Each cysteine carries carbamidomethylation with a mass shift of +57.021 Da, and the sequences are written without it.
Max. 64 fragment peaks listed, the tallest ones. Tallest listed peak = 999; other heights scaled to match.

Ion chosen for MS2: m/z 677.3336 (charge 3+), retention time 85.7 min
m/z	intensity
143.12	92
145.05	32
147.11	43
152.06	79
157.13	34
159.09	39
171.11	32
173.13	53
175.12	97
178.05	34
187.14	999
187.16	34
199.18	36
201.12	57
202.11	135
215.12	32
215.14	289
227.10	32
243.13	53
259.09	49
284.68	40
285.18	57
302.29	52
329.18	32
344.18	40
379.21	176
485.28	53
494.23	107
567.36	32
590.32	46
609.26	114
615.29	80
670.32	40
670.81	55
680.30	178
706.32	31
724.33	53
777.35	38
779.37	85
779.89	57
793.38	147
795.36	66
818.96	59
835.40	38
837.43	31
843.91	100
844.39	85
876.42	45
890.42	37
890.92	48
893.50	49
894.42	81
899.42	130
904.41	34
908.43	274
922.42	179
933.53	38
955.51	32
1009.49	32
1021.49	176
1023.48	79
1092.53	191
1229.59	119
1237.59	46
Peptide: TLEESLQHAVELADDFGR - firm
Mods: none
Formula: C87H136N24O32
Cleavages seen: 13 of 17
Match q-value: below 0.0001
Protein: SH3 domain-containing protein (Esi_0131_0026, D8LEH1)
Location: 71-88
Species: Ectocarpus siliculosus
Measured neutral mass: 2028.979 Da
Residues whose order the peaks leave open: T1-L2, S5-Q7, F16-G17
Marked peaks: 187.14 is a2, 215.14 is b2, 908.43 is y16^2, 1092.53 is y10, 922.42 is y8, 680.30 is y6, 379.21 is y3, 1021.49 is y9, 793.38 is y7, 899.42 is y16-H2O^2, 1229.59 is y11, 609.26 is y5, 494.23 is y4, 843.91 is y15^2, 175.12 is y1, 143.12 is internal AV-CO, 779.37 is y14^2, 615.29 is y11^2, 201.12 is internal SL, 670.81 is y12-NH3^2, 173.13 is internal SL-CO, 243.13 is internal LE, 259.09 is internal EE, 890.92 is b16-H2O^2, 1237.59 is b11, 344.18 is b3, 670.32 is y12-H2O^2, 835.40 is y15-NH3^2, 904.41 is y8-H2O, 1009.49 is b9, 171.11 is internal AV, 329.18 is internal SLQ, 215.12 is y2-NH3

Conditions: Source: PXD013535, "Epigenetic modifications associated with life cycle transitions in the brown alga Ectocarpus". The sample under study is from Ectocarpus siliculosus. The study surveys histone post-translational modifications in the brown alga Ectocarpus by mass spectrometry of gel-purified histones. It combines this census with ChIP-seq and RNA-seq of sporophyte and gametophyte generations to relate histone marks to generation-biased gene expression. The deposited runs are identification runs. Sample details: strain: Ec32; material: histones from isolated nuclei; extract: acid-extracted histones, SDS-PAGE gel band, protease digest. The digestion used trypsin. Setup: Q Exactive HF-X, HCD.